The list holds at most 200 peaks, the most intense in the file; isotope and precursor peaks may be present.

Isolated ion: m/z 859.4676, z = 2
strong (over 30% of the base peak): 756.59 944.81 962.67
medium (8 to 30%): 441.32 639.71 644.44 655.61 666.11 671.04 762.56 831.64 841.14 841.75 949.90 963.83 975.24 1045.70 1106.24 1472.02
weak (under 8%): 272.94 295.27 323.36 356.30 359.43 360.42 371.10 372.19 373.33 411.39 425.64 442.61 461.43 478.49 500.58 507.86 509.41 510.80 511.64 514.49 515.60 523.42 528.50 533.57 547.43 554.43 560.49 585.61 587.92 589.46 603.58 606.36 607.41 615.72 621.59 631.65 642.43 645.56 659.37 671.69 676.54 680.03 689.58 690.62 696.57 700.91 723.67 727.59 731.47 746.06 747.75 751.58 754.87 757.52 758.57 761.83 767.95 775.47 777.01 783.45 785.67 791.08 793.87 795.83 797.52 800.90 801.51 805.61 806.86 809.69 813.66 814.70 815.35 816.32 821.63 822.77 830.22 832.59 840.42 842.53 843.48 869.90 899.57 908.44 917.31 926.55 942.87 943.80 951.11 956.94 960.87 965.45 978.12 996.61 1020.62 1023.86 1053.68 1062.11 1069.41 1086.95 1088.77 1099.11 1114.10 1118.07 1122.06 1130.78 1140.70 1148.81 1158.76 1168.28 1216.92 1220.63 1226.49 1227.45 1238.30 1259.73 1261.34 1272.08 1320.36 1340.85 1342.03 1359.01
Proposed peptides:
* IFTEDGVSIPVTVIEV [99%]
PTMs: none | Chemical formula: C79H128N16O26 | Calculated monoisotopic mass: 1716.9186 Da | Cleavages seen: 6 of 15 | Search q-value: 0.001 | Observed mass: 1716.921 Da | Peptide ends: one end was not made by the enzyme | Order not shown by the fragments: I1-V7, S8-I9, P10-V11, E15-V16
Explained peaks:
y7: 756.59
b9: 962.67
b9 isotope: 963.83
b7: 762.56
b8-H2O: 831.64
b14: 1472.02
b13: 1359.01
a11: 1130.78
b8-H2O isotope: 832.59
b11: 1158.76
y7 isotope: 757.52
b12: 1259.73
b11-H2O: 1140.70
y5: 560.49

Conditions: enzyme=trypsin. Precursor fragmentation: CID. Fragments were measured at unit resolution, so match them within 0.5 m/z.